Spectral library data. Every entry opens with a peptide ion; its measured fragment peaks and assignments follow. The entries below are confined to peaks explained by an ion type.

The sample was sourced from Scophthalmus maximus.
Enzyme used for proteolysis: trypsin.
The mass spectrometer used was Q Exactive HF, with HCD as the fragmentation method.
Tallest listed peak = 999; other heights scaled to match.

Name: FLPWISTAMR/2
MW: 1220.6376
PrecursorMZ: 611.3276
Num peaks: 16
120.081 439 immonium F
159.092 54 immonium W
173.128 45 internal-IS-CO
175.119 87 y1
201.124 79 internal-IS
233.165 458 a2
256.144 307 internal-PW-CO
261.159 135 b2
284.139 572 internal-PW
397.223 101 internal-LPW
478.245 67 y4
481.250 999 y8 2+
565.276 588 y5
678.359 826 y6
864.440 481 y7
961.494 756 y8
Match probability: 99%

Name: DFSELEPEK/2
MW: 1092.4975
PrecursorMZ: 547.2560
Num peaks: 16
120.081 225 immonium F
129.102 76 y1-H2O
130.086 38 y1-NH3
147.113 116 y1
217.082 65 internal-SE
227.103 59 internal-EP
235.108 999 a2
263.103 171 b2
332.124 41 b3-H2O
373.209 493 y3
461.162 42 b4-H2O
484.239 80 y4-H2O
502.251 72 y4
615.335 152 y5
744.377 131 y6
831.410 667 y7
Match probability: 99%

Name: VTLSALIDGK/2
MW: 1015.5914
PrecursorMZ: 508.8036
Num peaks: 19
129.102 97 y1-H2O
147.113 86 y1
173.128 793 a2
183.113 253 b2-H2O
187.144 340 internal-TL-CO
201.123 629 b2
204.134 232 y2
215.139 124 internal-TL
254.151 58 internal-LSA-H2O
272.160 142 internal-LSA
296.197 169 b3-H2O
319.161 258 y3
385.243 103 internal-LSAL
432.244 222 y4
545.330 180 y5
616.366 322 y6
703.398 999 y7
816.482 943 y8
917.533 392 y9
Match probability: 99%

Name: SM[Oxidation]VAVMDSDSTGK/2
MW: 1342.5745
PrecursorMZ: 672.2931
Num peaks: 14
129.102 287 y1-H2O
130.086 94 y1-NH3
147.112 304 y1
171.077 146 b2-CH4SO
235.075 999 b2
334.143 523 b3
392.215 128 y4
405.179 336 b4
594.274 204 y6
709.304 253 y7
840.342 784 y8
939.412 621 y9
1010.447 803 y10
1109.516 709 y11
Match probability: 99%